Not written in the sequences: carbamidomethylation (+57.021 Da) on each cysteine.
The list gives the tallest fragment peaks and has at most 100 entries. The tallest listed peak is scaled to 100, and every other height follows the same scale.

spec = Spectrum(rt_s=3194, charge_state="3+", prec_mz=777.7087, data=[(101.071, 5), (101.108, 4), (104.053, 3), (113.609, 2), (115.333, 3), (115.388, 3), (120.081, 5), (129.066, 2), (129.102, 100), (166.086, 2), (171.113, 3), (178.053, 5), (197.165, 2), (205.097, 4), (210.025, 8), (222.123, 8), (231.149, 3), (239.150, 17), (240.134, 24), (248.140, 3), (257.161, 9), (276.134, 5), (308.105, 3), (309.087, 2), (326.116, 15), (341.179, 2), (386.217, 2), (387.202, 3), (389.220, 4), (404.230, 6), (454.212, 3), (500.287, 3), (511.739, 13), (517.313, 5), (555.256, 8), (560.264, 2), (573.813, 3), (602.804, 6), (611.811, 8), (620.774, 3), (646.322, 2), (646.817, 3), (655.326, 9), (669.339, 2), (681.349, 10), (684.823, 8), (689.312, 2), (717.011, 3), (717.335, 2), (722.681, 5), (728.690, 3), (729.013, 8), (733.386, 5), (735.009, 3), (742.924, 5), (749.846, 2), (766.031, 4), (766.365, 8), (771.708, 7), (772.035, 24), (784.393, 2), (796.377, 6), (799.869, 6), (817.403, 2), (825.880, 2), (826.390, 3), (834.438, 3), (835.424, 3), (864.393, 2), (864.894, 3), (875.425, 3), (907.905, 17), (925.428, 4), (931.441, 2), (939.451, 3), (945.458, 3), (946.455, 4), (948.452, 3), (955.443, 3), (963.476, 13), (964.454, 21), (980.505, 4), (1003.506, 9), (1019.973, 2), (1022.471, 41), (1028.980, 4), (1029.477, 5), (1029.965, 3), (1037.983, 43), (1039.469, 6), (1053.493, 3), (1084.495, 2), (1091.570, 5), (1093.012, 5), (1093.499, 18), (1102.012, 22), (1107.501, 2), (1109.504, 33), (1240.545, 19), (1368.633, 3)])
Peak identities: [(101.07, "Q immonium"), (101.11, "a1"), (104.05, "M immonium"), (120.08, "b2-H2O(2+)"), (166.09, "y1"), (239.15, "b2-H2O"), (240.13, "b2-NH3"), (248.14, "int QF-CO"), (257.16, "b2"), (276.13, "int QF"), (308.11, "y2-H2O"), (326.12, "y2"), (341.18, "y5(2+)"), (386.22, "b3-H2O"), (387.20, "b3-NH3"), (389.22, "int QFL"), (404.23, "b3"), (454.21, "y3"), (500.29, "b4-NH3"), (511.74, "y8(2+)"), (517.31, "b4"), (555.26, "y9(2+)"), (602.80, "b10-H2O(2+)"), (611.81, "b10(2+)"), (620.77, "y10(2+)"), (646.32, "b11-H2O(2+)"), (646.82, "b11-NH3(2+)"), (655.33, "b11(2+)"), (681.35, "y5"), (684.82, "y11(2+)"), (733.39, "b6"), (735.01, "y18(3+)"), (771.71, "parent-H2O(3+)"), (772.04, "parent-NH3(3+)"), (796.38, "y6"), (799.87, "y13(2+)"), (817.40, "b7-NH3"), (825.88, "b14(2+)"), (834.44, "b7"), (864.39, "y14(2+)"), (864.89, "y14(2+) 13C"), (907.91, "y15(2+)"), (925.43, "y7"), (939.45, "b16(2+)"), (945.46, "b8-H2O"), (946.46, "b8-NH3"), (955.44, "y16-H2O(2+)"), (963.48, "b8"), (964.45, "y16(2+)"), (1003.51, "b17(2+)"), (1022.47, "y8"), (1028.98, "y17-H2O(2+)"), (1029.48, "y17-NH3(2+)"), (1037.98, "y17(2+)"), (1091.57, "b9"), (1093.01, "y18-H2O(2+)"), (1093.50, "y18-NH3(2+)"), (1102.01, "y18(2+)"), (1109.50, "y9"), (1240.55, "y10"), (1368.63, "y11")]
Rank 1: KQFLSETEKMSPEDRAKCF
Estimated probability: 99%
Elemental formula: C100H159N27O33S2; Theoretical neutral mass: 2330.1035 Da; Precursor mass error: +0.3 ppm; Cleavages seen: 17 of 18; Protein match: Ubiquitin carboxyl-terminal hydrolase isozyme L1 (UCHL1, P09936); Location: 115-133; Taxon: Homo sapiens; Neutral mass: 2330.104 Da

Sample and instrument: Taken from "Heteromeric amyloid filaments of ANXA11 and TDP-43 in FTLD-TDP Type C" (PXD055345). Sample: Homo sapiens. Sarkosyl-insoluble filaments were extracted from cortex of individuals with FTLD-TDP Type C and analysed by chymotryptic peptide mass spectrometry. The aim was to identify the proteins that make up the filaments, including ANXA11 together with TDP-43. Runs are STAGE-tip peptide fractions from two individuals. Sample conditions: material: prefrontal cortex, sarkosyl-insoluble filament extract; clinical group: FTLD-TDP type C; extract: sarkosyl-insoluble, chymotrypsin digest; fraction: 3. The digesting enzyme was chymotrypsin. Mass spectrometer Q Exactive Plus, fragmentation HCD.